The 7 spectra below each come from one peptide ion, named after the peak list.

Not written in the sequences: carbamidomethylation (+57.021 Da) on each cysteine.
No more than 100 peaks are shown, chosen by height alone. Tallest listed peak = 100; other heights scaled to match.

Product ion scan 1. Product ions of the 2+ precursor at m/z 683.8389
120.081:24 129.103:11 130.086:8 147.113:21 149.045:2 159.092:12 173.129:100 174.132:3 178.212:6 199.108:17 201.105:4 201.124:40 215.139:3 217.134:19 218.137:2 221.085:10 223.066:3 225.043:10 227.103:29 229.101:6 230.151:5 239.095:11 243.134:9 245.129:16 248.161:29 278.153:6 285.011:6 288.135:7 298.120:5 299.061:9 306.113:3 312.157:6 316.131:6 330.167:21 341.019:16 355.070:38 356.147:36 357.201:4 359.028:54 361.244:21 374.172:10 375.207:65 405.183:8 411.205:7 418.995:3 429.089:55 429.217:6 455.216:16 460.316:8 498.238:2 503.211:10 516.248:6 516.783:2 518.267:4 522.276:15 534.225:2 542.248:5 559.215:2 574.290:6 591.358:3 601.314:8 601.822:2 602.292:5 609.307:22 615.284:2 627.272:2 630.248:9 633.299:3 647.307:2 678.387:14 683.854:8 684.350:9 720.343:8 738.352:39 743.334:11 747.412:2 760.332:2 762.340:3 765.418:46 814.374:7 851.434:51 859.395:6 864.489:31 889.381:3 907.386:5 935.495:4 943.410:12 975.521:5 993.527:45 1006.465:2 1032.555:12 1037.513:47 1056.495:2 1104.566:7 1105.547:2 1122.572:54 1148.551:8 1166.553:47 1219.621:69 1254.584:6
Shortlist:
1. SIEWLESFPMK - 0.99
Molecular formula: C64H95N13O18S; Monoisotopic mass: 1365.6639 Da; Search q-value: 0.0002; Protein's organism: Trichoplusia ni; Residues whose order the peaks leave open: S1-I2
Fragment annotation:
Imm-F	120.08
y1-H2O+	129.10
y1-NH3+	130.09
y1+	147.11
Imm-W	159.09
a2+	173.13
a2+ isotope	174.13
b2+	201.12
y2+	278.15
b3-H2O+	312.16
b3+	330.17
y3+	375.21
int. IEW-H2O	411.21
int. IEW	429.22
b4-H2O+	498.24
b4+	516.25
y4+	522.28
y5+	609.31
y6-H2O+	720.34
y6+	738.35
y7+	851.43
y8+	1037.51
y9-H2O+	1148.55
y9+	1166.55

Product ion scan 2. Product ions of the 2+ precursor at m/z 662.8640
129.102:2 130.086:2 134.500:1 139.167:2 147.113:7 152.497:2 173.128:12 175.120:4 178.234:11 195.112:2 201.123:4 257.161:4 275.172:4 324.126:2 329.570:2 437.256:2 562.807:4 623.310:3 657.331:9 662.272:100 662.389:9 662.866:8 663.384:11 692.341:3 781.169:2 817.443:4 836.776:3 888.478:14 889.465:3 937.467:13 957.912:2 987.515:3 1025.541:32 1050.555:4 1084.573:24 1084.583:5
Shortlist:
1. SIVHADSLNIQK - 0.99
Molecular formula: C57H97N17O19; Monoisotopic mass: 1323.7147 Da; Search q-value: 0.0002; Protein's organism: Trichoplusia ni; Residues whose order the peaks leave open: S1-I2, S7-N9
Fragment annotation:
y1-H2O+	129.10
y1-NH3+	130.09
y1+	147.11
a2+	173.13
b2+	201.12
y2-H2O+	257.16
y2+	275.17
b4+	437.26
y10++	562.81
b6+	623.31
p++	662.87
b7-H2O+	692.34
y7+	817.44
y8+	888.48
b9+	937.47
y9+	1025.54
b10+	1050.56

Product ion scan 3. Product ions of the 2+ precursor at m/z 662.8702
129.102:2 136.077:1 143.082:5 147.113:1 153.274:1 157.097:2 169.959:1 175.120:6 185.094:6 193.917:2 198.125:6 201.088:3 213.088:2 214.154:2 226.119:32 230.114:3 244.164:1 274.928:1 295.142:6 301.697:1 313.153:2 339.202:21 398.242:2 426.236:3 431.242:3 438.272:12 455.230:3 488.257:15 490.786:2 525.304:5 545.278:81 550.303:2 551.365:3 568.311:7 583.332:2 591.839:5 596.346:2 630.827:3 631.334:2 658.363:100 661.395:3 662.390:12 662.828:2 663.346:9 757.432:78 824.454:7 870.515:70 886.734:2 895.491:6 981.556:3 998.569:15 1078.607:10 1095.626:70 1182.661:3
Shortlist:
1. AASPQLVLGGGGAAR - 0.99
Molecular formula: C56H97N19O18; Monoisotopic mass: 1323.7259 Da; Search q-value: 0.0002; Protein's organism: Trichoplusia ni; Residues whose order the peaks leave open: G11-A14
Fragment annotation:
b2+	143.08
int. SP-CO	157.10
y1+	175.12
int. SP	185.09
int. PQ-CO	198.13
int. PQ	226.12
b3+	230.11
int. SPQ-H2O	295.14
int. SPQ	313.15
int. PQL	339.20
int. SPQL	426.24
y5+	431.24
int. PQLV	438.27
b5+	455.23
y6+	488.26
y7+	545.28
b6-H2O+	550.30
b6+	568.31
y13++	591.84
y8+	658.36
y9+	757.43
y10+	870.52
y11-NH3+	981.56
y11+	998.57
y12-NH3+	1078.61
y12+	1095.63
y13+	1182.66

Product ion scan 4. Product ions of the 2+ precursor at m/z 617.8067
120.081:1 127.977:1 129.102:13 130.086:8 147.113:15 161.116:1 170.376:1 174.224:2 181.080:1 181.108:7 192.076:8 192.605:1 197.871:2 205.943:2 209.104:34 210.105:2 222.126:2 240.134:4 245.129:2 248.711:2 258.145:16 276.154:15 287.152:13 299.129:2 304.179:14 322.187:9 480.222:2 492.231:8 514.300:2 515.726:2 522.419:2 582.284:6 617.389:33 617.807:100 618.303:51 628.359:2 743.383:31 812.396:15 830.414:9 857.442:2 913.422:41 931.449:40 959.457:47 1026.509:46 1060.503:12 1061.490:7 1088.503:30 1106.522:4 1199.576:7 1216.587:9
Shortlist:
1. FRPLNDSEEK - 0.99
Molecular formula: C53H83N15O19; Monoisotopic mass: 1233.5990 Da; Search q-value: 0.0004; Residues whose order the peaks leave open: F1-R2, P3-N5
Fragment annotation:
Imm-F	120.08
y1-H2O+	129.10
y1-NH3+	130.09
y1+	147.11
y2-H2O+	258.15
y2+	276.15
b2-NH3+	287.15
b2+	304.18
y4+	492.23
p++	617.81
p++ isotope	618.30
b5+	628.36
b6+	743.38
b7-H2O+	812.40
b7+	830.41
y8-H2O+	913.42
y8+	931.45
b8+	959.46
a9+	1060.50
b9+	1088.50

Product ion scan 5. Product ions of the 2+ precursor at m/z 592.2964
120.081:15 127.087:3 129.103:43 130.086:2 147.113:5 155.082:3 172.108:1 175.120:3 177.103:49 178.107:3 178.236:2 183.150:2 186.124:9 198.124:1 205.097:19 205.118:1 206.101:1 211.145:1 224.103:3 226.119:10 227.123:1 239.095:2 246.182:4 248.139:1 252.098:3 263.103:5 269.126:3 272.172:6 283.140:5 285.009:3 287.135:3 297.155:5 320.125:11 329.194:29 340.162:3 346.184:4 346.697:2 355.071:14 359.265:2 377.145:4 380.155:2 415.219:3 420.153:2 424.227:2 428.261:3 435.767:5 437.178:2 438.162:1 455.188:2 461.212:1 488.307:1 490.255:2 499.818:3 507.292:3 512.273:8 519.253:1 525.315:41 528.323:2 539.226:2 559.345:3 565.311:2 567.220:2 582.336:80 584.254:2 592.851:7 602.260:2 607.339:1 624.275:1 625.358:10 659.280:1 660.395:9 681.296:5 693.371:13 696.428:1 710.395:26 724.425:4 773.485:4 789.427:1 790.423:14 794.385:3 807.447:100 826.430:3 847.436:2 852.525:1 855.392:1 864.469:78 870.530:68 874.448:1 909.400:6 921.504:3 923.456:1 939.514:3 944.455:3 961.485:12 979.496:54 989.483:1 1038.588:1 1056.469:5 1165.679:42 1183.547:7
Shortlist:
1. GFDGPQGPVGPR - 0.99
Molecular formula: C52H78N16O16; Monoisotopic mass: 1182.5782 Da; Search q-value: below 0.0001; Protein's organism: Trichoplusia ni; Residues whose order the peaks leave open: G1-F2
Fragment annotation:
Imm-F	120.08
int. GP-CO	127.09
int. GP	155.08
y1+	175.12
a2+	177.10
a2+ isotope	178.11
int. PQ-CO	198.12
b2+	205.10
b2+ isotope	206.10
int. PQ	226.12
int. PQ isotope	227.12
int. FD	263.10
y2+	272.17
int. GPQ	283.14
b3+	320.13
y3+	329.19
int. GPQG	340.16
b4+	377.15
y9-NH3++	424.23
y4+	428.26
y10++	490.26
y5+	525.32
y6-NH3+	565.31
y6+	582.34
b6+	602.26
b7+	659.28
y7-NH3+	693.37
y7+	710.40
y8-NH3+	790.42
y8+	807.45
y9-NH3+	847.44
b9+	855.39
y9+	864.47
y10-H2O+	961.49
y10+	979.50

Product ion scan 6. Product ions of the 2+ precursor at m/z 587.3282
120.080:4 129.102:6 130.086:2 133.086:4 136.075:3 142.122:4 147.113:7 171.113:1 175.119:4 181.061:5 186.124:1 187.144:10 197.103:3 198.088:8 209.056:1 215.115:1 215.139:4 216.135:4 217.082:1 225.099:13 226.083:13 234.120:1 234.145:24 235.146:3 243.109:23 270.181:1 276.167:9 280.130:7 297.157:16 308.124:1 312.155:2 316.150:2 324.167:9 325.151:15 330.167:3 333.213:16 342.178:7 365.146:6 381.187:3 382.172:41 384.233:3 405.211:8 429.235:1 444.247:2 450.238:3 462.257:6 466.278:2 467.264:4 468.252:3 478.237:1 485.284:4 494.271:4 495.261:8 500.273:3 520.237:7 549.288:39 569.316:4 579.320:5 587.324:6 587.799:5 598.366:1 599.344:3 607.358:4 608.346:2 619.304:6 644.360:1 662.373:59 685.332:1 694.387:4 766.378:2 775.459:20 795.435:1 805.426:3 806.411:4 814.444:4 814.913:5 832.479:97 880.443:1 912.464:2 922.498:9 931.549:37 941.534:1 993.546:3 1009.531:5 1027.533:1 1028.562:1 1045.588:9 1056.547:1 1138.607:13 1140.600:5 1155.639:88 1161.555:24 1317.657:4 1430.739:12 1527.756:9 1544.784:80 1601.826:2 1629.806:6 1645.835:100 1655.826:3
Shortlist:
1. QNVGLLSEVSK - 0.99
Molecular formula: C50H88N14O18; Monoisotopic mass: 1172.6401 Da; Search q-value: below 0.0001; Protein's organism: Trichoplusia ni; Residues whose order the peaks leave open: none
Fragment annotation:
y1-H2O+	129.10
y1-NH3+	130.09
y1+	147.11
int. GL	171.11
a2+	215.12
y2-H2O+	216.14
int. SE	217.08
b2-H2O+	225.10
b2-NH3+	226.08
y2+	234.15
b2+	243.11
int. VGL	270.18
int. LSE-H2O	312.16
int. SEV	316.15
b3-H2O+	324.17
b3-NH3+	325.15
int. LSE	330.17
y3+	333.21
b3+	342.18
b4-H2O+	381.19
b4-NH3+	382.17
int. LSEV	429.24
y4-H2O+	444.25
y4+	462.26
y9++	466.28
b5-H2O+	494.27
b5-NH3+	495.26
y5+	549.29
b6-H2O+	607.36
b6-NH3+	608.35
y6-H2O+	644.36
y6+	662.37
b7-H2O+	694.39
y7+	775.46
y8+	832.48
b9-H2O+	922.50
y9+	931.55
b10-H2O+	1009.53
y10-NH3+	1028.56
y10+	1045.59

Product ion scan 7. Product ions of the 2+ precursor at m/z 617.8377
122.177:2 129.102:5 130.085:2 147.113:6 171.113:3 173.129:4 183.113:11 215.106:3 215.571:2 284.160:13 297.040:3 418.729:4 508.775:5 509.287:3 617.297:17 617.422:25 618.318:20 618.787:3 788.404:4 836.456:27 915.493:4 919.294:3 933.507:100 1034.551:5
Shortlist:
1. VTTPPESTFKK - 0.90
Molecular formula: C56H91N13O18; Monoisotopic mass: 1233.6605 Da; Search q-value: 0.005; Residues whose order the peaks leave open: V1-T2, P5-K10
Fragment annotation:
y1-H2O+	129.10
y1-NH3+	130.09
y1+	147.11
a2+	173.13
b2-H2O+	183.11
b3-H2O+	284.16
y7++	418.73
y9-H2O++	508.78
y7+	836.46
y8-H2O+	915.49
y8+	933.51
y9+	1034.55

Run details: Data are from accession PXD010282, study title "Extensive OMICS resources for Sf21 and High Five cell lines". Organisms in this study: Spodoptera frugiperda and Trichoplusia ni. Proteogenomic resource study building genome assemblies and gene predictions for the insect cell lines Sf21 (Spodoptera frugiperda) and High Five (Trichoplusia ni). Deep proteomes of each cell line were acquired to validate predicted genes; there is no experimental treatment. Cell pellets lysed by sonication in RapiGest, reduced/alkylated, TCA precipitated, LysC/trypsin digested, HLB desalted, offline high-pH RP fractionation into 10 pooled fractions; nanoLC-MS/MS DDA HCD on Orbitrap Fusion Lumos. Protease used: trypsin. Fragments with a clear isotope pattern were recalculated as singly charged ions.